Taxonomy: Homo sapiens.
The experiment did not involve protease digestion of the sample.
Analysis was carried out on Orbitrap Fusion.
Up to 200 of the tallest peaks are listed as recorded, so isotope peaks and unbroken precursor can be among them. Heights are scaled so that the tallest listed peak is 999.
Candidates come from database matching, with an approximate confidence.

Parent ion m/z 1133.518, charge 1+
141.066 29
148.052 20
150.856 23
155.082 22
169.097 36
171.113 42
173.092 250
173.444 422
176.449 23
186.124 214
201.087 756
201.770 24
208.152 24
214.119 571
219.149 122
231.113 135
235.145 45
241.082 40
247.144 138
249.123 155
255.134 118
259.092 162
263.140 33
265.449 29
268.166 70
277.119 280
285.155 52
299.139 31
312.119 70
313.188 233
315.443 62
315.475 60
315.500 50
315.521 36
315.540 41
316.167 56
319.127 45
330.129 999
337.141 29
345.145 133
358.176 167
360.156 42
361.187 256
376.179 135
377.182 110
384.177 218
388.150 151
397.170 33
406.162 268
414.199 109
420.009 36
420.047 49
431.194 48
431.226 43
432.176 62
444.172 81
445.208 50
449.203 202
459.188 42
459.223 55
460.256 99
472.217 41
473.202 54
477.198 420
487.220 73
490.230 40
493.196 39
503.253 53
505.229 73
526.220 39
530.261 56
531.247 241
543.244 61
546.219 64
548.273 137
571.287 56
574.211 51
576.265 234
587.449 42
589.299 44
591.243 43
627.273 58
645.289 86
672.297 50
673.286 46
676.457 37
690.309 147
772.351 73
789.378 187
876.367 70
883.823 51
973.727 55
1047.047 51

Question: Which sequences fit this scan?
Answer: AEEFVNVYY - 99%

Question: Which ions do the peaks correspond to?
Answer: 330.13 b3, 201.09 b2, 477.20 b4, 406.16 int EEF, 361.19 int FVN, 173.09 a2, 576.27 b5, 313.19 int VNV, 449.20 a4, 789.38 b7, 388.15 int EEF-H2O, 690.31 b6, 548.27 a5, 345.15 y2, 377.18 int NVY, 460.26 int FVNV, 505.23 int EEFV, 772.35 b7-NH3, 672.30 b6-H2O, 673.29 b6-NH3, 459.19 b4-H2O, 490.23 int EFVN